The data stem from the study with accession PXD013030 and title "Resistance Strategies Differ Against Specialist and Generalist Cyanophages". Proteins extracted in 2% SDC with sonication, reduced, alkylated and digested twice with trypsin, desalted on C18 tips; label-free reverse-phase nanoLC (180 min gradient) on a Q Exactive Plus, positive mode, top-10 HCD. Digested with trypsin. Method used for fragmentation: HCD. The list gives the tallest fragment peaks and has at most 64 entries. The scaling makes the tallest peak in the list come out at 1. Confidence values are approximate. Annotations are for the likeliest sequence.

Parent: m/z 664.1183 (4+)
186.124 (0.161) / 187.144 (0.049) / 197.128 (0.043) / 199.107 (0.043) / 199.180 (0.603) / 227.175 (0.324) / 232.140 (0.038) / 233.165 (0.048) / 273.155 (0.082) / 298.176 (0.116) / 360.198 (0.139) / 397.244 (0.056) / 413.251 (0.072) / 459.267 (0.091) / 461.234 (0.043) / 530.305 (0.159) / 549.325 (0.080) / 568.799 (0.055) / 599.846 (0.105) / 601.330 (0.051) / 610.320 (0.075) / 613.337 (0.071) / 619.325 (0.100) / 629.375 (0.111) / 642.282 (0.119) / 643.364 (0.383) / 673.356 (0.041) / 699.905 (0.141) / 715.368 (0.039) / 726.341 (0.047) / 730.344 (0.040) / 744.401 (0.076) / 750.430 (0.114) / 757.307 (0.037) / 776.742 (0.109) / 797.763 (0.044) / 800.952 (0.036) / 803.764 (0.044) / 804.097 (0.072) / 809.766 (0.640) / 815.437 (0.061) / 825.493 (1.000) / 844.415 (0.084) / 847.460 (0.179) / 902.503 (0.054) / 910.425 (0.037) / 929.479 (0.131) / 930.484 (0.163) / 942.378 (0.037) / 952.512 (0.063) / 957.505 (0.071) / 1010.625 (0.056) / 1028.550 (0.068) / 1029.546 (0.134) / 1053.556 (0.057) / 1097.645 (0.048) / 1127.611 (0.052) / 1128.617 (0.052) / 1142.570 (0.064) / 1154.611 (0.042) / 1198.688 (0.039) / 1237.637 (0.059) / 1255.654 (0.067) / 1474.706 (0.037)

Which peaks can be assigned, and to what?
186.124 -> int(GK); 197.128 -> int(PV); 199.180 -> a2; 227.175 -> b2; 273.155 -> int(SGK); 360.198 -> y3; 413.251 -> y8^2+; 459.267 -> y4; 530.305 -> y5; 549.325 -> y11^2+; 568.799 -> b10-H2O^2+; 599.846 -> y12^2+; 610.320 -> b17^3+; 619.325 -> b11-H2O^2+; 629.375 -> y6; 643.364 -> y13^2+; 699.905 -> y14^2+; 750.430 -> y15^2+; 776.742 -> y22^3+; 800.952 -> y16^2+; 809.766 -> y23^3+; 825.493 -> y8; 847.460 -> y24^3+; 952.512 -> b8; 1053.556 -> b9; 1097.645 -> y11; 1154.611 -> b10; 1198.688 -> y12; 1237.637 -> b11-H2O; 1255.654 -> b11

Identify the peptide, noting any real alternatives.
1. LLVERPEDTTTLSTSGKPVVAVGQR, 99%